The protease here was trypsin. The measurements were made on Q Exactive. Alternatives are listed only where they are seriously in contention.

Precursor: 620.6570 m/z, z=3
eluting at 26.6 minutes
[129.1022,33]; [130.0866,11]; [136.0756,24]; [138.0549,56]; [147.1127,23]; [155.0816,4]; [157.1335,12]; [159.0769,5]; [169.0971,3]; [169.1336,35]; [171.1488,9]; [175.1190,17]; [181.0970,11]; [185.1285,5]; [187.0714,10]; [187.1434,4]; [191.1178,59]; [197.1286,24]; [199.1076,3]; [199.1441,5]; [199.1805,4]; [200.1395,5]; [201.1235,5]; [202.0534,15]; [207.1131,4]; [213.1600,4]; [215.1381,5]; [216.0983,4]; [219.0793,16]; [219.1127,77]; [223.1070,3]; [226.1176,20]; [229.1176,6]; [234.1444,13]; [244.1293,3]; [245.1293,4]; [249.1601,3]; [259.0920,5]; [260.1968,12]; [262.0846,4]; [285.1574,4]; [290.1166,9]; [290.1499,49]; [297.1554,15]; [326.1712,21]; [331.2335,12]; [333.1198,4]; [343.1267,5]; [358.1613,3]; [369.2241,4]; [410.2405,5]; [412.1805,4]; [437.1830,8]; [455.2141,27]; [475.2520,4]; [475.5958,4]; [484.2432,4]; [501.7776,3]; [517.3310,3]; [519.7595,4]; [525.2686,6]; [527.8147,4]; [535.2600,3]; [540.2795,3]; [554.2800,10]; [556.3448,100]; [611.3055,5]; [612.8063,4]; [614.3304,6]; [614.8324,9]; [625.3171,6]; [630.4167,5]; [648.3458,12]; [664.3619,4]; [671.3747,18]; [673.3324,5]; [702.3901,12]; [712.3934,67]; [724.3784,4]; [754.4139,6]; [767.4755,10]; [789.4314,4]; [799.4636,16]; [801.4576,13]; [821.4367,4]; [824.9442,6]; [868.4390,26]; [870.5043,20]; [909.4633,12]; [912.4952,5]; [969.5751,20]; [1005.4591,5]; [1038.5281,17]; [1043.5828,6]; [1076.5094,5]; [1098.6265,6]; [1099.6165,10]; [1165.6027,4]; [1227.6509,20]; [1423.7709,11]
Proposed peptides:
1. FAAM[+15.9949]PVEEVAKDPQALK [very strong]
Elemental formula: C83H134N20O26S
Calculated monoisotopic mass: 1858.9499 Da
Mass error: -0.4 ppm
Intensity explained: 64%
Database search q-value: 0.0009
Precursor neutral mass: 1858.949 Da
Residues the ladder does not order: F1-A2, P5-V6, P13-Q14
Fragment annotation:
y1-H2O	129.1022
y1-NH3	130.0866
y1	147.1127
int AL-CO	157.1335
int PV-CO	169.1336
int AL	185.1285
a2	191.1178
int PV	197.1286
int AK	200.1395
int VE-CO	201.1235
int AM[+15.9949]	219.0793
b2	219.1127
int PQ	226.1176
int VE	229.1176
int KD	244.1293
int EE	259.0920
y2	260.1968
int AAM[+15.9949]	290.1166
b3	290.1499
int PQA	297.1554
int PVE	326.1712
y3	331.2335
int VEE	358.1613
int PQAL	410.2405
int DPQA	412.1805
b4	437.1830
int PVEE	455.2141
int PVEEV	554.2800
y5	556.3448
y11 2+	614.3304
int PVEEVA	625.3171
y6	671.3747
y13 2+	712.3934
y15-CH4SO 2+	789.4314
y7	799.4636
y15 2+	821.4367
y8	870.5043
y9	969.5751
y10	1098.6265
y11	1227.6509
y13	1423.7709